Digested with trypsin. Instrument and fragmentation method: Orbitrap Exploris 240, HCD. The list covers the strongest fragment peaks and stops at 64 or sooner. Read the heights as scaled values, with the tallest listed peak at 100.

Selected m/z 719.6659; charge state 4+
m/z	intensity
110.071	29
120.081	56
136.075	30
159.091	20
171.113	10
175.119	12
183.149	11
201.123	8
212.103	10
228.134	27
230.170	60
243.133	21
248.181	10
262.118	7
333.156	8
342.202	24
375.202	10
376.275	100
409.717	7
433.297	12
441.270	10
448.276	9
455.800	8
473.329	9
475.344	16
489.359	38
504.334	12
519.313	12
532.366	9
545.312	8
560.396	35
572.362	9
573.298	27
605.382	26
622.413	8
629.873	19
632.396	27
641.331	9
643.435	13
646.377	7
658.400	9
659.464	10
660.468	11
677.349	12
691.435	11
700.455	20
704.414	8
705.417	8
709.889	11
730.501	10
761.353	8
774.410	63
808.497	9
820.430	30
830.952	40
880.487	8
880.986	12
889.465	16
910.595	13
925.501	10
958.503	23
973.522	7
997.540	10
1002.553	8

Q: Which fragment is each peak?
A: int. LGG 228.134 | intact tag 230.170 | int. ELV 342.202 | y1 376.275 | y2 504.334 | b7^2 572.362 | y3 605.382 | b8^2 629.873 | y4-H2O 700.455 | b9^2 709.889 | b10^2 774.410 | b11^2 830.952 | b12^2 880.487 | b12^2 13C 880.986 | b14^2 973.522

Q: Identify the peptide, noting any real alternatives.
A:
1. (+229.16)-K(+229.16)LGGTIDDC(+57.02)ELVEGLVLTQK(+229.16)	almost certain, 99%

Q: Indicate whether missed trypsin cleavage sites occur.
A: Yes; the enzyme missed 1, after K1.